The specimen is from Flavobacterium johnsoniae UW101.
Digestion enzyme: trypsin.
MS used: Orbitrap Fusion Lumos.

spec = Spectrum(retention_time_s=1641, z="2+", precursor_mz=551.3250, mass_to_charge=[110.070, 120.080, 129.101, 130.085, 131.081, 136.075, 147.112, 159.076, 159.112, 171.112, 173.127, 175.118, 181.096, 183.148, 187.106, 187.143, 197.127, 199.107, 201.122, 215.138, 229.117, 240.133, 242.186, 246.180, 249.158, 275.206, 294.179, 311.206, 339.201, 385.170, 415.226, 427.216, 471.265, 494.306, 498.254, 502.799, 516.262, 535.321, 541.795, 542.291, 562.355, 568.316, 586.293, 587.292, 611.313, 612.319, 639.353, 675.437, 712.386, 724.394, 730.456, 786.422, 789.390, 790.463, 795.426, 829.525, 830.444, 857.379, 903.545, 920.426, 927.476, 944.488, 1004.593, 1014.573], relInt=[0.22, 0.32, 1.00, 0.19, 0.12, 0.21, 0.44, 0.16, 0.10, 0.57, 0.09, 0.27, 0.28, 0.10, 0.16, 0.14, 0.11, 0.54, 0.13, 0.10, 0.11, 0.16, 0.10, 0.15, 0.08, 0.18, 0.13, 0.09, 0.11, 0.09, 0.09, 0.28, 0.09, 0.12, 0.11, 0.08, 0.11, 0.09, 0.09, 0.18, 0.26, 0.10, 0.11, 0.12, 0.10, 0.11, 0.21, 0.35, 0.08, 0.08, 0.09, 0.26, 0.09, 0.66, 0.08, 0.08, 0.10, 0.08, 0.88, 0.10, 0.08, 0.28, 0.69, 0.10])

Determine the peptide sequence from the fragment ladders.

From precursor m/z 551.3250 and charge 2+, the neutral mass comes to 1100.635 Da.

Reading from the C-terminal end, the y series starts at water plus a proton (19.018):
y1 147.112: +128.094 = K
y2 275.206: +128.094 = K
y 562.355: +287.149 = a mass that would fit M + R
y 675.437: +113.082 = L/I
y 790.463: +115.026 = D
y 903.545: +113.082 = L/I
y 1004.593: +101.048 = T
MH+ minus the last y ion: 97.05 = P

Take a proton (1.007) as the start and read the b series from the N-terminus:
b2 199.107: +198.100 = a mass that would fit P + T
b4 427.216: +228.109 = a mass that would fit D + L/I, or E + V, or M + P

Combined: PTLDL[gap 287.149]KK. These steps give only the mass of each gap. L = Leu or Ile.

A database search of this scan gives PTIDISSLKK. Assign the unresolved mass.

SSL accounts for the 287.149 gap (calc. 287.148).
Peptide mass: 1100.644 Da (calculated).

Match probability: 99%
Ions assigned: 129.101 (y1-18); 903.545 (y8); 1004.593 (y9); 790.463 (y7); 171.112 (a2); 199.107 (b2); 147.112 (y1); 675.437 (y6); 427.216 (b4); 181.096 (b2-18); 562.355 (y5); 130.085 (y1-17); 275.206 (y2); 187.143 (TI-28 internal); 201.122 (IS internal); 294.179 (b3-18); 197.127 (TI-18 internal); 229.117 (ID internal); 242.186 (LK internal); 215.138 (TI internal); 173.127 (IS-28 internal); 502.799 (y9^2)